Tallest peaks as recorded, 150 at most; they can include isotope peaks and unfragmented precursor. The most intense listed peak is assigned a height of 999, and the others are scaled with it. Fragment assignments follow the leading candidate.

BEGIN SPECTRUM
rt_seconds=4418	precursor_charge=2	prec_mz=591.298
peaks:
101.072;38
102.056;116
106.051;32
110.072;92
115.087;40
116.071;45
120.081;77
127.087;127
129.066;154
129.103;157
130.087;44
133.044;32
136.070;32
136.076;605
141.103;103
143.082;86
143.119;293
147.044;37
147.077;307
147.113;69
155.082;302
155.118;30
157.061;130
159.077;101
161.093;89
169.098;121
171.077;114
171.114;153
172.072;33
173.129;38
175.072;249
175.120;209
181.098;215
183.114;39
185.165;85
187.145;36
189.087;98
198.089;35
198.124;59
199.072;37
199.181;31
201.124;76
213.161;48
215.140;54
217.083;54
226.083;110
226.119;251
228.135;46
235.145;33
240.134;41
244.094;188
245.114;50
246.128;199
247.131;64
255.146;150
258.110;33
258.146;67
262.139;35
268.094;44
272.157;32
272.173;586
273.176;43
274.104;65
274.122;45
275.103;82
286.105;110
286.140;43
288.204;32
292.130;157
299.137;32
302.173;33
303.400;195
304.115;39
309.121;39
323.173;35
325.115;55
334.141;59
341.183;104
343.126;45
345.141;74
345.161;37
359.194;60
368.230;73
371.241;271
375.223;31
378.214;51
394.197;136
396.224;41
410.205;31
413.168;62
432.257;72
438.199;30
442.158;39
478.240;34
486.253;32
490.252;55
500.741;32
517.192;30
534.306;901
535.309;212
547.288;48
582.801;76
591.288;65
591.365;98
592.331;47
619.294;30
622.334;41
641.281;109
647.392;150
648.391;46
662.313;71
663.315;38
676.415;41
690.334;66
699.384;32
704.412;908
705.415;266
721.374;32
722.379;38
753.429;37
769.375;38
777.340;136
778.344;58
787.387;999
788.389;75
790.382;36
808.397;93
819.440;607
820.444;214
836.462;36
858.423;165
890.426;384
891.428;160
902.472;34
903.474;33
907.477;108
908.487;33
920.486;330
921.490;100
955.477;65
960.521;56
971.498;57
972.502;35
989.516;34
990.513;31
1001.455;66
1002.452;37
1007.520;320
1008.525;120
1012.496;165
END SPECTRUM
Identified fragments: 175.120: y1; 272.173: y2; 371.241: y3; 534.306: y4; 647.392: y5; 704.412: y6; 819.440: y7; 920.486: y8; 1007.520: y9; 175.072: b2; 255.146: y2-NH3; 902.472: y8-H2O; 989.516: y9-H2O; 157.061: b2-H2O; 244.094: b3-H2O; 345.141: b4-H2O; 517.192: b6-H2O; 147.077: a2; 143.119: internal GI-CO; 161.093: internal ST-CO; 171.077: internal ST-H2O; 171.114: internal GI; 189.087: internal ST; 199.072: internal TD-H2O; 217.083: internal TD; 274.104: internal TDG; 286.105: internal STD-H2O; 286.140: internal DGI; 304.115: internal STD; 136.076: imm(Y); 273.176: y2 isotope; 535.309: y4 isotope; 648.391: y5 isotope; 705.415: y6 isotope; 820.444: y7 isotope; 903.474: y8-H2O isotope; 921.490: y8 isotope; 990.513: y9-H2O isotope; 1008.525: y9 isotope
Peptide candidates:
  SSSTDGIYVPR, near certain, 99%
Modifications: none
Share of listed intensity explained: 48%
Cleavages seen: 9 of 10
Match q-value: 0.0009
Species: Drosophila melanogaster
Peptide ends: one end was not made by the enzyme

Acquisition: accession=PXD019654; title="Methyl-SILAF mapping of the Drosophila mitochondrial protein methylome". The sample comes from Drosophila melanogaster. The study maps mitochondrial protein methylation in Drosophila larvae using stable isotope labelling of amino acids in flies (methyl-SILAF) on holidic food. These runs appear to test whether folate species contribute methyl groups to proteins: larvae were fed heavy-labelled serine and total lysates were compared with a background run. Digestion of the proteins employed trypsin. Peptides were fragmented with HCD.